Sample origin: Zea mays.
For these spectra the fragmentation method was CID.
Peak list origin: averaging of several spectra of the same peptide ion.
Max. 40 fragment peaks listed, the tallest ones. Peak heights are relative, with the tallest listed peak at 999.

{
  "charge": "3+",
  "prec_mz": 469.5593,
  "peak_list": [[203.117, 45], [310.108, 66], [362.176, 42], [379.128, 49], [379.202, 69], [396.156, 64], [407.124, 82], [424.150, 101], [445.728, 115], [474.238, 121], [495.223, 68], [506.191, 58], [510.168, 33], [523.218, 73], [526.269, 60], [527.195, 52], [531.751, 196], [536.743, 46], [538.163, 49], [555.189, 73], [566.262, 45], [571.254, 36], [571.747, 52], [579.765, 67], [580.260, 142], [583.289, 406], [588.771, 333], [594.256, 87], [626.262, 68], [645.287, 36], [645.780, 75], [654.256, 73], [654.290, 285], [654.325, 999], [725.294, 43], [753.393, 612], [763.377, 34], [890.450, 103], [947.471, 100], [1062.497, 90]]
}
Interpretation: VMNN(deam)GHVAGFFGR [0.99]
Modified residues: deamidation on N4 | Calculated mass: 1405.6561 Da | Matched intensity: 81% | Cleavages seen: 10 of 12
Matched peaks: {"a(2)+": 203.12, "N(deam)GH internal": 310.11, "y(3)-NH3+": 362.18, "y(3)+": 379.20, "NN(deam)GH internal": 424.15, "y(8)++": 445.73, "y(9)++": 474.24, "y(4)+": 526.27, "y(10)++": 531.75, "y(5)-NH3+": 566.26, "y(11)-NH3++": 580.26, "y(5)+": 583.29, "y(11)++": 588.77, "a(6)+": 626.26, "y(12)-NH3++": 645.78, "b(6)+": 654.26, "y(12)++": 654.29, "y(6)+": 654.33, "y(7)+": 753.39, "y(8)+": 890.45, "y(9)+": 947.47, "y(10)+": 1062.50}